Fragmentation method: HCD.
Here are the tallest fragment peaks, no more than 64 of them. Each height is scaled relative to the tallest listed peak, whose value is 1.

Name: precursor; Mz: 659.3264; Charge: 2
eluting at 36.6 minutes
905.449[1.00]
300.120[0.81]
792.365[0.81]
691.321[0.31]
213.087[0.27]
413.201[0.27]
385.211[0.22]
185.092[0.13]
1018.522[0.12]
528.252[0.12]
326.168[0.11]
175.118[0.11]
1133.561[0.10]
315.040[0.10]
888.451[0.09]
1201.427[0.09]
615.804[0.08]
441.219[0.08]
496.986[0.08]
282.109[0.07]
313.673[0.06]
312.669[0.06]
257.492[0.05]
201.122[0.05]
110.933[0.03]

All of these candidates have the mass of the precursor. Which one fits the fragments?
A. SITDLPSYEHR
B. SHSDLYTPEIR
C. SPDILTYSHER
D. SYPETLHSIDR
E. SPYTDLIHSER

Which one? C, SPDILTYSHER.

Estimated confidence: 0.99
Assigned peaks: 905.449 is y7+ | 300.120 is b3+ | 792.365 is y6+ | 691.321 is y5+ | 213.087 is internal PD | 413.201 is b4+ | 185.092 is b2+ | 1018.522 is y8+ | 528.252 is y4+ | 326.168 is internal PDI | 175.118 is y1+ | 1133.561 is y9+ | 615.804 is y10++ | 441.219 is y3+ | 282.109 is b3-H2O+